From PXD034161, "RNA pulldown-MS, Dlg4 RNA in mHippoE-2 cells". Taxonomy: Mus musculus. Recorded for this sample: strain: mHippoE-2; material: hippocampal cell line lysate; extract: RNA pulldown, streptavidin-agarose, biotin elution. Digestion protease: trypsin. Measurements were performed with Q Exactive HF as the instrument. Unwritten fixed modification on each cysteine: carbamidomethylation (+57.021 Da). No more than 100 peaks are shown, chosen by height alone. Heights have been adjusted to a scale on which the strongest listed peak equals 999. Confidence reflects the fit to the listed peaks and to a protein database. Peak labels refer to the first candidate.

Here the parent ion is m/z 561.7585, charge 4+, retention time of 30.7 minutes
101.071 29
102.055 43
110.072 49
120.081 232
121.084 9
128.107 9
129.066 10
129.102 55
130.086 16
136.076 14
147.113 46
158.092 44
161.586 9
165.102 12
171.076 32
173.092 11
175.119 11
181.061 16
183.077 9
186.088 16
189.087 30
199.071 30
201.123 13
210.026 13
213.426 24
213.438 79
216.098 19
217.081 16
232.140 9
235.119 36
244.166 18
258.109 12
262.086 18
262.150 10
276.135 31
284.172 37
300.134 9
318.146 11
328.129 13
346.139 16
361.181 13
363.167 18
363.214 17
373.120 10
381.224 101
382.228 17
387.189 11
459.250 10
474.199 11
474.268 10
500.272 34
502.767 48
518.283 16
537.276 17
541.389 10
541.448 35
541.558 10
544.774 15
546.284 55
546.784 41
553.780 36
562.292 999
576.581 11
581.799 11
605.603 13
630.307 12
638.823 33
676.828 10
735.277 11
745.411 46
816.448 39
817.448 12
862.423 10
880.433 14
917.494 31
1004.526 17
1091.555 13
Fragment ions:
147.113	y1+
284.172	y2+
381.224	y3+
518.283	y4+
745.411	y6+
816.448	y7+
917.494	y8+
459.250	y8++
1004.526	y9+
502.767	y9++
1091.555	y10+
546.284	y10++
581.799	y11++
638.823	y12++
217.081	b2+
129.102	y1-H2O+
130.086	y1-NH3+
363.214	y3-H2O+
500.272	y4-H2O+
537.276	y10-H2O++
630.307	y12-NH3++
199.071	b2-H2O+
346.139	b3-H2O+
474.199	b4-H2O+
735.277	b6-H2O+
102.055	a1+
189.087	a2+
158.092	internal-NA-CO
173.092	internal-TA
186.088	internal-NA
216.098	internal-SQ
235.119	internal-HP
262.086	internal-NM(ox)
276.135	internal-FQ
363.167	internal-SFQ
101.071	Imm-Q
110.072	Imm-H
120.081	Imm-F
121.084	Imm-F 13C
382.228	y3+ 13C
546.784	y10++ 13C
817.448	y7+ 13C
Candidates:
1) ESFQNM(ox)SQNASSTANIHPHK, probability 99%
Modified residues: oxidation on M6; Molecular formula: C92H142N30O34S; Calculated mass: 2243.0025 Da; Share of listed intensity explained: 48%; Backbone bonds with an ion: 12 of 19; Source protein: Rho GTPase-activating protein 21 (Arhgap21, Q6DFV3); Location: 1913-1932; Protein's organism: Mus musculus; Precursor neutral mass: 2243.005 Da; Order taken from the database: E1-S2, F3-Q8, N15-I16